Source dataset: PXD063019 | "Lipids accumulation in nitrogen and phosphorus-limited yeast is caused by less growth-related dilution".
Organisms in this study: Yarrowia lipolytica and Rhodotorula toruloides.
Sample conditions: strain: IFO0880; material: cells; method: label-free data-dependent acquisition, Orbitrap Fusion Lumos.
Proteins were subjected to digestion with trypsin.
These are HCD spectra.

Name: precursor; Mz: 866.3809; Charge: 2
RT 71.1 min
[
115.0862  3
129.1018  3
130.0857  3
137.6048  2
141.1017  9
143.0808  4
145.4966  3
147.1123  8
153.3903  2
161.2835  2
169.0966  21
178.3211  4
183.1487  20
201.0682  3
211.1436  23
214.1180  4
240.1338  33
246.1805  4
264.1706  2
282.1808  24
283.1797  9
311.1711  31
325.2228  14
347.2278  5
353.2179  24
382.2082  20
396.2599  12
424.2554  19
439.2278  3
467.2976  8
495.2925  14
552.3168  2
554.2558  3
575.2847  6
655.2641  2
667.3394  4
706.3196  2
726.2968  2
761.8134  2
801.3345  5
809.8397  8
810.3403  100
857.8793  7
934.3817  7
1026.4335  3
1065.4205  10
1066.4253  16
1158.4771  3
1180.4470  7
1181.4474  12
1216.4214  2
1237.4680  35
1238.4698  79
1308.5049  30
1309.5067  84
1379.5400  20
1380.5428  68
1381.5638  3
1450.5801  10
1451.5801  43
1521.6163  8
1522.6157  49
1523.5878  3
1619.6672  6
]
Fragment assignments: 129.1018 y1-H2O+ | 130.0857 y1-NH3+ | 147.1123 y1+ | 183.1487 a2+ | 211.1436 b2+ | 214.1180 int(AAA) | 240.1338 int(PAA) | 246.1805 y2+ | 264.1706 b3-H2O+ | 282.1808 b3+ | 311.1711 int(PAAA) | 325.2228 a4+ | 347.2278 y3+ | 353.2179 b4+ | 382.2082 int(PAAAA) | 396.2599 a5+ | 424.2554 b5+ | 439.2278 int(PAAAAG) | 467.2976 a6+ | 495.2925 b6+ | 552.3168 b7+ | 575.2847 y4+ | 667.3394 b8+ | 706.3196 y5+ | 809.8397 y14++ | 934.3817 y6+ | 1026.4335 b10+ | 1065.4205 y7+ | 1180.4470 y8+ | 1237.4680 y9+ | 1308.5049 y10+ | 1379.5400 y11+ | 1450.5801 y12+ | 1521.6163 y13+
Likeliest peptide: LPAAAAGDMC[Nethylmaleimide]MC[Nethylmaleimide]TVK, 99%
Modified residues: N-ethylmaleimide on C10 and N-ethylmaleimide on C12
Monoisotopic mass: 1730.7500 Da
Mass error: -1.6 ppm
Explained intensity: 44%
Backbone bonds with an ion: 14 of 14
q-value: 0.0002
Taxon: Rhodotorula toruloides
Observed mass: 1730.747 Da